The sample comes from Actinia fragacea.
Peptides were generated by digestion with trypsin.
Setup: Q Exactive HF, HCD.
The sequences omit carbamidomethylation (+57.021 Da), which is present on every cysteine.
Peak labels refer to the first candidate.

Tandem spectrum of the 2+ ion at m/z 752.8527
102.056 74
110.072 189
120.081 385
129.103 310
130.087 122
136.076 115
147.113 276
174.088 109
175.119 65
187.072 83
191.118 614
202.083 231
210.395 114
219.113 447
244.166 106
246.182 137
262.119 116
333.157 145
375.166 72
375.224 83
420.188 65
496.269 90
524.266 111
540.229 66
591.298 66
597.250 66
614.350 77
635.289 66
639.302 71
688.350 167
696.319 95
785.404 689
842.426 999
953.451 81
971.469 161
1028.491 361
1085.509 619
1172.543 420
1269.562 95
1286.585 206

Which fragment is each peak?
imm(E) = 102.056, imm(F) = 120.081, y1-H2O = 129.103, y1-NH3 = 130.087, y1 = 147.113, internal-NS-CO = 174.088, internal-GE = 187.072, a2 = 191.118, internal-NS = 202.083, b2 = 219.113, y2 = 246.182, internal-FN = 262.119, b3 = 333.157, y3 = 375.224, b4 = 420.188, internal-PPSEE = 540.229, y5 = 591.298, y13-NH3^2 = 635.289, internal-PPSEEV = 639.302, y6 = 688.350, y7 = 785.404, y8 = 842.426, y9-H2O = 953.451, y9 = 971.469, y10 = 1028.491, y11 = 1085.509, y12 = 1172.543, y13-NH3 = 1269.562, y13 = 1286.585

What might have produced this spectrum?
- AFNSGGEGPPSEEVK [confident]

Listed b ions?
b2, b3 and b4.